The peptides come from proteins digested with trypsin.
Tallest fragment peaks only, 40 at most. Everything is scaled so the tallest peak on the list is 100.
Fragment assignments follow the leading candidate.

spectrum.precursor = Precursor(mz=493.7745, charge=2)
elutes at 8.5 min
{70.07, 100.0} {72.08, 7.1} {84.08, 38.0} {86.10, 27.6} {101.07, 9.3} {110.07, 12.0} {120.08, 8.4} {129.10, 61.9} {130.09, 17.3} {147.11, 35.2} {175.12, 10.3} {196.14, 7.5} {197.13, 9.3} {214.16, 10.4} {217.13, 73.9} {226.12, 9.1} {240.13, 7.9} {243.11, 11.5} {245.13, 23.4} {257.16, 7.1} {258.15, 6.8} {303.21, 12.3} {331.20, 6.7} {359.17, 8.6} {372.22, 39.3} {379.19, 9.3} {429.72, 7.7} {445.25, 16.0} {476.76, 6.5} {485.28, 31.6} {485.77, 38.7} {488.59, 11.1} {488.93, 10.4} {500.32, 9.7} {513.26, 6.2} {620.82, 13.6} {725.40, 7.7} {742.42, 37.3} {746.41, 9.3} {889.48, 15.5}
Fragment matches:
mz,ion
147.11,y1 +K
372.22,y3 +PQ
500.32,y4 +K
742.42,y6 +NQ
889.48,y7 +F
445.25,y7++
245.13,b2 +PF
359.17,b3 +N
129.10,y1-H2O
130.09,y1-NH3
257.16,y2-H2O
258.15,y2-NH3
725.40,y6-NH3
217.13,a2
226.12,internal PQ
243.11,internal NQ
70.07,immonium P
84.08,immonium K-NH3
101.07,immonium Q
120.08,immonium F
Candidates:
#1 PFNQKPQK - 99%
PTMs: none
Monoisotopic mass: 985.5345 Da
Precursor mass error: -0.1 ppm
Matched intensity: 68%
Bonds covered: 6 of 7
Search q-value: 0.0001